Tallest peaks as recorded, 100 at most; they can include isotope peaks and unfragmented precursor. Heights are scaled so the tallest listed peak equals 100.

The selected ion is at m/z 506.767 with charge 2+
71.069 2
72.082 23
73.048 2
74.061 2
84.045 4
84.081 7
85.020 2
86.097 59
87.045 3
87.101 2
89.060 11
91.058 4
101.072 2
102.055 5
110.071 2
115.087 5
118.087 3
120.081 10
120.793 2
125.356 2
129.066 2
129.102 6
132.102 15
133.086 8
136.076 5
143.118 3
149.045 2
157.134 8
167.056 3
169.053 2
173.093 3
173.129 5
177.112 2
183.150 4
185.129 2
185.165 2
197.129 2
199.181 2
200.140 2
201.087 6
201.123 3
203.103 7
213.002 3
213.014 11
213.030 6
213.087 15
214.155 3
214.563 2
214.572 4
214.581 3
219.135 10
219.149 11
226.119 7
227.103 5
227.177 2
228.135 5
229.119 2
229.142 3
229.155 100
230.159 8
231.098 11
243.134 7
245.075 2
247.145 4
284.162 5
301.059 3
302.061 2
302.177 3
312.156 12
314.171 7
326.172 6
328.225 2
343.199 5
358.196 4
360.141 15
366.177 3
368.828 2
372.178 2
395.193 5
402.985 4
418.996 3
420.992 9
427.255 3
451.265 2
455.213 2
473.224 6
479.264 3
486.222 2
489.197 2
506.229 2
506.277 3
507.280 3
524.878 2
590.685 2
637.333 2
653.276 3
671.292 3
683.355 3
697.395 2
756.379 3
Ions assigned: y1 +L at 132.102; y2 +P at 229.155; y3 +V at 328.225; b2 +TE at 231.098; b3 +E at 360.141; b4 +L at 473.224; b2-H2O at 213.087; b4-H2O at 455.213; a1 at 74.061; a2 at 203.103; internal-VP at 197.129; internal-EL at 243.134; internal-PDV at 312.156; internal-LPD at 326.172; internal-EEL at 372.178; imm. V at 72.082; imm. E-H2O at 84.045; imm. L/I at 86.097; imm. E at 102.055; imm. L/I iso1 at 87.101; y2 iso1 at 230.159
Ranked matches:
- TEELPDVPL	99%
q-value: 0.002
Protein: tRNA (guanine(26)-N(2))-dimethyltransferase (TRMT1, Q9NXH9)
Protein's organism: Homo sapiens
Precursor neutral mass: 1011.519 Da

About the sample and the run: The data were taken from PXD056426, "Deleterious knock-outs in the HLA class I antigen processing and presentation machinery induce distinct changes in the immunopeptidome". The sample material stems from Homo sapiens. The study examines how knocking out single genes of the HLA class I antigen processing and presentation machinery (B2M, TAP1, TAP2, TAPBP, IRF2, PDIA3, ERAP1, GANAB, SPPL3, CANX, CALR) in isogenic HAP1 cells changes the presented immunopeptidome compared with wild type cells. Three biological replicates per clone were immunoprecipitated for HLA-I peptides and measured by DDA and DIA, alongside shotgun proteomics. HLA-I complexes immunoprecipitated with cross-linked W6/32 antibody from 10^8 cells, C18 desalting, iRT spike-in; Easy-nLC 1200 with 450 mm C18 column, 120 min gradient, Q Exactive HF-X, DDA Top20 and DIA. Conditions of this sample: strain: HAP1; material: cultured cells; extract: HLA class I immunopeptides (W6/32 immunoprecipitation). The spectra come from peptides that were not subjected to protease digestion. Fragment ions were generated by HCD.